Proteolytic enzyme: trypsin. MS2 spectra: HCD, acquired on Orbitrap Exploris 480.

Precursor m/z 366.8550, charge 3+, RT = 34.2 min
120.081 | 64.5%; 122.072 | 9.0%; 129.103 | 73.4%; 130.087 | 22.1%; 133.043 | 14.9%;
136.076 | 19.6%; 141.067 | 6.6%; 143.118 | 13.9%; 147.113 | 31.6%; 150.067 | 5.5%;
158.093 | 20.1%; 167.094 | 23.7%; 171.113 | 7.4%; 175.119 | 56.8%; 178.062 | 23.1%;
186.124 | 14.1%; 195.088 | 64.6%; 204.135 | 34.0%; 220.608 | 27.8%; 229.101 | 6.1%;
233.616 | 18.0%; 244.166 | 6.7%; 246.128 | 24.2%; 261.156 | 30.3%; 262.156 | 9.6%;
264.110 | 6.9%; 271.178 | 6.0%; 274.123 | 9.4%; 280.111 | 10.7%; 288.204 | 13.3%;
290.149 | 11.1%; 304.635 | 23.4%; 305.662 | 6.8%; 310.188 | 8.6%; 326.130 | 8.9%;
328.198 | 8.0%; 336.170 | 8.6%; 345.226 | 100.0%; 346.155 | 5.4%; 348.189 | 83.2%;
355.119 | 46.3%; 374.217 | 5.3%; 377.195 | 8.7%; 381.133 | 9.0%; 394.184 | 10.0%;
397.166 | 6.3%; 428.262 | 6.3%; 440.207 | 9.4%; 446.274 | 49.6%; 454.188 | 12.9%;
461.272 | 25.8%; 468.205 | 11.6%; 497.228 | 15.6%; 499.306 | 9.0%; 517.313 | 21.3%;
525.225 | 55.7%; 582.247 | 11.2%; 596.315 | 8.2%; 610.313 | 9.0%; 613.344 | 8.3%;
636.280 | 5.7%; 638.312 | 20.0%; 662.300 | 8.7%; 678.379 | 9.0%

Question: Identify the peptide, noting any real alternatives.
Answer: GHC[Carbamidomethyl]LNATGLR
How sure: 99%

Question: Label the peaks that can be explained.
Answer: 133.043 (immonium C(cam)), 158.093 (y1-NH3), 167.094 (a2), 175.119 (y1), 178.062 (b3++), 195.088 (b2), 271.178 (y2-NH3), 288.204 (y2), 328.198 (y3-NH3), 345.226 (y3), 355.119 (b3), 428.262 (y4-H2O), 440.207 (a4), 446.274 (y4), 468.205 (b4), 517.313 (y5), 582.247 (b5), 613.344 (y6-H2O)
Probable second peptide in the scan: MGHAGAIISGGK, charge 3, m/z 366.86; its peaks: 147.113 (y1), 204.135 (y2), 261.156 (y3), 326.130 (b3), 348.189 (y4), 397.166 (b4), 454.188 (b5), 461.272 (y5), 525.225 (b6), 638.312 (b7)